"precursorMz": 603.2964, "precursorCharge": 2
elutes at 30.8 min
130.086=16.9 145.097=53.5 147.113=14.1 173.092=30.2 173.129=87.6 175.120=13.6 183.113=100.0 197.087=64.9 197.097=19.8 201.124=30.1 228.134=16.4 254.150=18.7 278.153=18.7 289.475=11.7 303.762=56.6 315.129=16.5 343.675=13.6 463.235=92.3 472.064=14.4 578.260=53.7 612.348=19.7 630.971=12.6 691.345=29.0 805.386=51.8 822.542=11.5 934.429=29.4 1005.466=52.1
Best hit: VTAENLDGQMK
Reliability: 99%
Alternative assignments: none close
PTMs: none
Chemical formula: C49H84N14O19S
Bond coverage: 8 of 10
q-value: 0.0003
Measured neutral mass: 1204.578 Da
Order not fixed by the main ion series: V1-T2, G8-Q9
Peaks accounted for: [(147.113, "y1"), (278.153, "y2"), (463.235, "y4"), (578.260, "y5"), (691.345, "y6"), (805.386, "y7"), (934.429, "y8"), (1005.466, "y9"), (201.124, "b2"), (130.086, "y1-NH3"), (183.113, "b2-H2O"), (254.150, "b3-H2O"), (173.129, "a2"), (145.097, "TA-CO internal"), (173.092, "TA internal"), (228.134, "NL internal"), (315.129, "AEN internal")]

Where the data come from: The material is from Equus caballus. Conditions of this sample: material: dental pulp of cheek tooth; extract: guanidine hydrochloride extract. Enzyme used for proteolysis: trypsin. Analysis was carried out on Q Exactive HF.